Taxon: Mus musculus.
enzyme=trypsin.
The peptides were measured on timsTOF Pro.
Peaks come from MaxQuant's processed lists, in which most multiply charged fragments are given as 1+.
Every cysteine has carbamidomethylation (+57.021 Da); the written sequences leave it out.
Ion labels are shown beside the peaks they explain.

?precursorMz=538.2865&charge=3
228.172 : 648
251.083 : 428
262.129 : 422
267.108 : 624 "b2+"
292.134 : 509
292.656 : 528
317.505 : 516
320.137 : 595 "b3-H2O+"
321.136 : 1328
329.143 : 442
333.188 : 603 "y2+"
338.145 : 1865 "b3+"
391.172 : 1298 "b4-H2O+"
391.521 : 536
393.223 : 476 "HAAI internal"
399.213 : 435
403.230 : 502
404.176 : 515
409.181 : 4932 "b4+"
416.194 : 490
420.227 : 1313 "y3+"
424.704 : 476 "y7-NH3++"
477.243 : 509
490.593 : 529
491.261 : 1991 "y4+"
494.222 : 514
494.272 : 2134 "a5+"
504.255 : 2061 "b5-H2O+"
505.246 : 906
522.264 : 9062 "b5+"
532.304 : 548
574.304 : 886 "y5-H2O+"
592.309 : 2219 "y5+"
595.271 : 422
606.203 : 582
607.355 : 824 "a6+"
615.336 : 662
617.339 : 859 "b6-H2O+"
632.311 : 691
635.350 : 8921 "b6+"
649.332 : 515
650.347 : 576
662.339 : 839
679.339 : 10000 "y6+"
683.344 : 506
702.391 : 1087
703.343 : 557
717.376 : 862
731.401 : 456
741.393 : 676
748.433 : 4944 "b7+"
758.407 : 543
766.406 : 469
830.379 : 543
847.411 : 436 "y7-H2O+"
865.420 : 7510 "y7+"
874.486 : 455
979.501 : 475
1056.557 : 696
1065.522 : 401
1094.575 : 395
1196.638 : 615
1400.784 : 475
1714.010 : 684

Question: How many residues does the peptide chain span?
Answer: 14 residues long.

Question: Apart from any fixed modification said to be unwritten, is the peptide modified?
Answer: Negative.

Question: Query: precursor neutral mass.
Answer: 1611.838 Da. Working: subtract the proton mass 1.00728 from the m/z, then multiply by 3.

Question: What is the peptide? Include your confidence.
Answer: EHAAIILWSTASWK
Probability: 0.99
Alternative assignments: -

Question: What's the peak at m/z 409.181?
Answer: You are looking at b4+ at m/z 409.181, which corresponds to the first 4 residues (EHAA), charge 1+.

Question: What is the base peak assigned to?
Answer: It is y6+ at m/z 679.339: the last 6 residues (STASWK), charge 1+.

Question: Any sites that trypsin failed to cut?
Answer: No site was missed.

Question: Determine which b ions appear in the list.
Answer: b2, b3, b4, b5, b6 and b7.